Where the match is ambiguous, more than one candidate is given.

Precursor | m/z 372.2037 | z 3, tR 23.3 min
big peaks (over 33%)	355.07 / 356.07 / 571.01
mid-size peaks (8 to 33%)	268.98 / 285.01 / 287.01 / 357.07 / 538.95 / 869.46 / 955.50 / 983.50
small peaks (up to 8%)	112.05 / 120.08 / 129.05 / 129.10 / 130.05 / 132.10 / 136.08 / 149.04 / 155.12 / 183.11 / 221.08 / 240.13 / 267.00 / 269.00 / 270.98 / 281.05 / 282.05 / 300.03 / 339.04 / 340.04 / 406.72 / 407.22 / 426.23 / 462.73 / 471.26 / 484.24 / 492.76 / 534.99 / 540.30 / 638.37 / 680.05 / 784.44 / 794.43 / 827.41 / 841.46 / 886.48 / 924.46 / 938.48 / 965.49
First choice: RPIRDSSGNL (0.90)
Formula: C45H79N17O16; Matched intensity: 16%; Backbone bonds with an ion: 4 of 9; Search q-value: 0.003; From protein: Aldehyde dehydrogenase family 16 member A1 (ALDH16A1, Q8IZ83); Location: 545-554; Residues the ladder does not order: R1-D5
Annotated peaks: 132.10 [y1+], 406.72 [b7++], 426.23 [b8-H2O++], 638.37 [b5+], 794.43 [b7-H2O+], 841.46 [a8+], 869.46 [b8+], 955.50 [a9+], 965.49 [b9-H2O+], 983.50 [b9+]

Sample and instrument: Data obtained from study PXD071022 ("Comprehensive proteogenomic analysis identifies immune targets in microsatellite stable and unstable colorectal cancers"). Sample species: Homo sapiens. Conditions of this sample: material: primary tumor tissue (colon); clinical group: mucinous adenocarcinoma; extract: HLA class I peptides (W6/32 immunoprecipitation). These are peptides measured without any protease digest. Note that the instrument was Orbitrap Ascend.